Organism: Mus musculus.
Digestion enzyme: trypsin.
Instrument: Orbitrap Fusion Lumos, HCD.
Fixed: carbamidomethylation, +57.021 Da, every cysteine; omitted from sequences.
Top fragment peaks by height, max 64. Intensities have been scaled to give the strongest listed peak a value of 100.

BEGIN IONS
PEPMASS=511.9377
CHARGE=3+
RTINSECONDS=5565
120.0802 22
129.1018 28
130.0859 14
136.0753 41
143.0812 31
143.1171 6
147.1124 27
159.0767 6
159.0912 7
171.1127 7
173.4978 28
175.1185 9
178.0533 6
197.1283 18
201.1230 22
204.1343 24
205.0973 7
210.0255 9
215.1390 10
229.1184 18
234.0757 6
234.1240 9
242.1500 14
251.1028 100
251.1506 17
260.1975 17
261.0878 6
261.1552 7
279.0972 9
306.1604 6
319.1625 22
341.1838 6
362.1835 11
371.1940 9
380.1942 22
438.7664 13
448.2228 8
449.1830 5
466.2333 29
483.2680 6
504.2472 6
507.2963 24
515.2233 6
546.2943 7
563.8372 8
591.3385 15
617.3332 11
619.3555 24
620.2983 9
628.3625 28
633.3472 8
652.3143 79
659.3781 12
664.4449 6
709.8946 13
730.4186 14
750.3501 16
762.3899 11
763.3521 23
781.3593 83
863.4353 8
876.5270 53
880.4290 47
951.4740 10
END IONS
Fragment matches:
| m/z | ion |
|---|---|
| 147.1124 | y1 +K |
| 260.1975 | y2 +L |
| 664.4449 | y5 +KYI |
| 876.5270 | y7 +PD |
| 438.7664 | y7^2 |
| 507.2963 | y8^2 +H |
| 563.8372 | y9^2 +L |
| 628.3625 | y10^2 +E |
| 709.8946 | y11^2 +Y |
| 279.0972 | b2 +N[Deamidated]Y |
| 129.1018 | y1-H2O |
| 130.0859 | y1-NH3 |
| 619.3555 | y10-H2O^2 |
| 261.0878 | b2-H2O |
| 251.1028 | a2 |
| 341.1838 | internal PDK |
| 362.1835 | internal ELH-H2O |
| 380.1942 | internal ELH |
| 504.2472 | internal PDKY |
| 617.3332 | internal PDKYI |
| 730.4186 | internal PDKYIL |
| 136.0753 | immonium Y |
Putative peptide: N[Deamidated]YELHPDKYILK (confident, 99%)
Modifications: deamidation on N1 | Elemental formula: C72H108N16O21 | Calculated mass: 1532.7875 Da | Intensity explained: 41% | Cleavages seen: 8 of 11 | Order taken from the database: P6-D7, K8-I10